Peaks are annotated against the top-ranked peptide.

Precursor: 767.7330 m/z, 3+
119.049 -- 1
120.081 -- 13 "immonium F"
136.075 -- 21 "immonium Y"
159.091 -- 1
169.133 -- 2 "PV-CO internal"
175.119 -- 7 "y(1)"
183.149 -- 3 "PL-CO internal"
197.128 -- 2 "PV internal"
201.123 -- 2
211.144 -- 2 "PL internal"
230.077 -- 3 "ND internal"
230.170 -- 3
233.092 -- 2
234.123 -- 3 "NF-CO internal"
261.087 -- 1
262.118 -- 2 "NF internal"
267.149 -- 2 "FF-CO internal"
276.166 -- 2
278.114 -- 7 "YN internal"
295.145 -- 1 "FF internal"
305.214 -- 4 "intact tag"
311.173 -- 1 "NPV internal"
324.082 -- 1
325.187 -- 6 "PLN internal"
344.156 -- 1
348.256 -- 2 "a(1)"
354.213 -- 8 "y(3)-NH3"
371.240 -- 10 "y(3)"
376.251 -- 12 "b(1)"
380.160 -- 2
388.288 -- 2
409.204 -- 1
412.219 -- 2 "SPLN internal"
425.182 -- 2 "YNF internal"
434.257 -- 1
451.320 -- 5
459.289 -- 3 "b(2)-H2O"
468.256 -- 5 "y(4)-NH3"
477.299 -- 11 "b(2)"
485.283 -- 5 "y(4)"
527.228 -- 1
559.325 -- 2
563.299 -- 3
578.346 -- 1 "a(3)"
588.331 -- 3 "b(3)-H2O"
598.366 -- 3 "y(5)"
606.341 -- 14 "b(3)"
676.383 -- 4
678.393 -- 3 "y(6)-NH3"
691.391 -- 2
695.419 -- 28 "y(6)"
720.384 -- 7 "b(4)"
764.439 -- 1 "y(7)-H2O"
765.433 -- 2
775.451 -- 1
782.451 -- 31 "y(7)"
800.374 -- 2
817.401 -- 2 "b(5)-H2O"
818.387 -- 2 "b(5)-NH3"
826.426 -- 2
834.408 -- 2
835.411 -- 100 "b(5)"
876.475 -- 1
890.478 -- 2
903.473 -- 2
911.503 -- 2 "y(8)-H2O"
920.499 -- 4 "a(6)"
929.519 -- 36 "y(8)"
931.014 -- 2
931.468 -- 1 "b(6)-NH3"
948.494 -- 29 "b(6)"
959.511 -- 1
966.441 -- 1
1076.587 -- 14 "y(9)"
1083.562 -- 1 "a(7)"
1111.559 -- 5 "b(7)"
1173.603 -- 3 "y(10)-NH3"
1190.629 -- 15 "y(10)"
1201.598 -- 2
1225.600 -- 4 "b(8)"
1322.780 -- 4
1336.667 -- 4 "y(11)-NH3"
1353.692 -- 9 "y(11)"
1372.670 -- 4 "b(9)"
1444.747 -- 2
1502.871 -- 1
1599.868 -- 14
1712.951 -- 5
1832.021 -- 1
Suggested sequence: [TMTpro]-ATENDIYNFFSPLNPVR (99%)
Modified residues: a TMTpro tag on the N-terminus | Formula: C99[13C]7H158N24[15N]2O31 | Precursor mass error: +0.4 ppm | Share of listed intensity explained: 85% | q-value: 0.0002 | Stretches of unproven order: P15-V16

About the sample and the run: Species of origin: Mus musculus. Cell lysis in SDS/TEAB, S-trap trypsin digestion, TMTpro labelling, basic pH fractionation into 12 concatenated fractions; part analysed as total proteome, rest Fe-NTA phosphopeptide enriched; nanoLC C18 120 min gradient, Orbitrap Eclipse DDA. The sample: material: chondrocytes; extract: total protein (unenriched); fraction: 01. Cleaved with trypsin.